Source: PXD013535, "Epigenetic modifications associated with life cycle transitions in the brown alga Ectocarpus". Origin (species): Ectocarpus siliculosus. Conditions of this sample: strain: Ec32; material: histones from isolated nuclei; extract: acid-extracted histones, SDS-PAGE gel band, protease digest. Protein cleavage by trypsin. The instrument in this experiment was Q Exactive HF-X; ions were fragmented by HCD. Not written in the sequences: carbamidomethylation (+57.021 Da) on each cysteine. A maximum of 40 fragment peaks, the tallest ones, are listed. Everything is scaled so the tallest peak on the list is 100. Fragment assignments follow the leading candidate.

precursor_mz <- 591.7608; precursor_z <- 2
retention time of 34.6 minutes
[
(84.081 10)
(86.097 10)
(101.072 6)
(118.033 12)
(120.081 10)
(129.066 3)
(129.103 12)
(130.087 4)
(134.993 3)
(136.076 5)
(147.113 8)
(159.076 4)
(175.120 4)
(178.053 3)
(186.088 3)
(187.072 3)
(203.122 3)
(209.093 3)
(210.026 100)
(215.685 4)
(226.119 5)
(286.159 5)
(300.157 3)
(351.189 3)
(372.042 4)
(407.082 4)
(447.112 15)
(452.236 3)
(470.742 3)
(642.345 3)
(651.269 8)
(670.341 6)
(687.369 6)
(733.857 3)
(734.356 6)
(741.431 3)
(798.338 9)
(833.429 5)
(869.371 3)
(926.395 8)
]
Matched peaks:
* 651.27 = y5
* 798.34 = y6
* 869.37 = y7
* 926.40 = y8
* 129.07 = b2
* 101.07 = a2
* 120.08 = Imm-F
ID: AGQGAFGNMCR(me)
How sure: very strong
Calculated mass: 1181.5070 Da
Error: +0.0 ppm
Intensity explained: 15%
Bond coverage: 5 of 10
Species: Ectocarpus siliculosus
Observed mass: 1181.507 Da